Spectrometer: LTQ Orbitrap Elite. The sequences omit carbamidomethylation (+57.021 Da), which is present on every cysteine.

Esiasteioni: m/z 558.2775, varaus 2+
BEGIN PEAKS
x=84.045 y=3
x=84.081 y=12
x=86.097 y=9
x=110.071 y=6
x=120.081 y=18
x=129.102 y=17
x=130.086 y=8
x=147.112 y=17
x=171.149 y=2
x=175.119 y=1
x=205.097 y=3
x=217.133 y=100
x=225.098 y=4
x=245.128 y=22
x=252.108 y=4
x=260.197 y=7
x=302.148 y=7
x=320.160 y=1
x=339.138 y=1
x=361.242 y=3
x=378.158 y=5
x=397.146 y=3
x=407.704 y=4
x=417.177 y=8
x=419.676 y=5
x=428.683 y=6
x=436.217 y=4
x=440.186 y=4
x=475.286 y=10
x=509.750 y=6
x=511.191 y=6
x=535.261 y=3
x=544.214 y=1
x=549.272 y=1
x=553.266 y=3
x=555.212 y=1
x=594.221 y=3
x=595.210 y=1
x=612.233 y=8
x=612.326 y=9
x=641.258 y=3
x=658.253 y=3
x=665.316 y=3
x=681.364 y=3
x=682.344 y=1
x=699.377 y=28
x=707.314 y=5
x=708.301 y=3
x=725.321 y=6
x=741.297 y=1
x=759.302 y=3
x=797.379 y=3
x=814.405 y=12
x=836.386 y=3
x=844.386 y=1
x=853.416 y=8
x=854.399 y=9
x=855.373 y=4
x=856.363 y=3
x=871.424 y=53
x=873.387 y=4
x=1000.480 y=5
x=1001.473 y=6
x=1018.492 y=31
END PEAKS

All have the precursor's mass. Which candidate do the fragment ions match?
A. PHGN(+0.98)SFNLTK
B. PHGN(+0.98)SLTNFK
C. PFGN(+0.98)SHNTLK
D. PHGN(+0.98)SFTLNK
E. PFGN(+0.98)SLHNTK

Best fit: C
Ion types: b and y; matched: 7 for A, 3 for B, 18 for C, 6 for D and 12 for E.

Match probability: 0.99
Annotated peaks: y(1) at 147.112; y(2) at 260.197; y(3) at 361.242; y(4) at 475.286; y(6) at 699.377; y(7) at 814.405; y(7)^2 at 407.704; y(8) at 871.424; y(8)^2 at 436.217; y(9) at 1018.492; y(9)^2 at 509.750; b(2) at 245.128; b(3) at 302.148; b(4) at 417.177; b(6) at 641.258; b(7)^2 at 378.158; b(8) at 856.363; b(8)^2 at 428.683; y(1)-H2O at 129.102; y(1)-NH3 at 130.086; y(6)-H2O at 681.364; y(6)-NH3 at 682.344; y(7)-NH3 at 797.379; y(8)-H2O at 853.416; y(8)-NH3 at 854.399; y(9)-H2O at 1000.480; y(9)-NH3 at 1001.473; b(8)-H2O^2 at 419.676; a(2) at 217.133; p-H2O^2 at 549.272; int. FG at 205.097; int. SH at 225.098; int. HN at 252.108; int. SHN at 339.138; int. GN(+0.98)SH at 397.146; int. SHNT at 440.186; immonium K-NH3 at 84.081; immonium L/I at 86.097; immonium H at 110.071; immonium F at 120.081